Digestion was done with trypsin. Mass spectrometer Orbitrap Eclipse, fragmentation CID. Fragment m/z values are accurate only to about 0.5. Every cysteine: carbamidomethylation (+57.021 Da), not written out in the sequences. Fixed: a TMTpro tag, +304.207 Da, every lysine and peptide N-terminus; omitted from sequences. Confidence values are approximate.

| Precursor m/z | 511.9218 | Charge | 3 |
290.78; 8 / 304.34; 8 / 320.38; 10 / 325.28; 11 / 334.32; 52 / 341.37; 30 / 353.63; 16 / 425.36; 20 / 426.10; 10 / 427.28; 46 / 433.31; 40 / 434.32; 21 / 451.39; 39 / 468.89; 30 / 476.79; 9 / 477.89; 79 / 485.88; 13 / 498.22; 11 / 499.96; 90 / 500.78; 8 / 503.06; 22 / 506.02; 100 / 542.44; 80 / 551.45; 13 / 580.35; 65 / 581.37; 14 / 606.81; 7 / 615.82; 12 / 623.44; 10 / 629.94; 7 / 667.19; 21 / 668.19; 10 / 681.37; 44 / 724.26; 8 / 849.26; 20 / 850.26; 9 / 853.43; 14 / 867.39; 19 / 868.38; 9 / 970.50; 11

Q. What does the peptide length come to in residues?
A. The peptide has 10 residues.

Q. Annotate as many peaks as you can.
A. prec-18(3+) 506.02, b7-18(2+) or y9-18(2+) 542.44, y8(2+) or b6(2+) 477.89, b2 or y4 580.35, b3(2+) 334.32, b5(2+) 427.28, y5 681.37, b1 or y3 433.31, b6-18(2+) or y8-18(2+) 468.89, y5(2+) 341.37, y7-18(2+) 425.36, y7 867.39, b5 853.43, y9(2+) or b7(2+) 551.45, b8(2+) 615.82, y7 M+1 868.38, y4(2+) or b2(2+) 290.78, b4 724.26, b8-18(2+) 606.81

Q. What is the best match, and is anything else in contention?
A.
  QFSGETFEER, probability 98%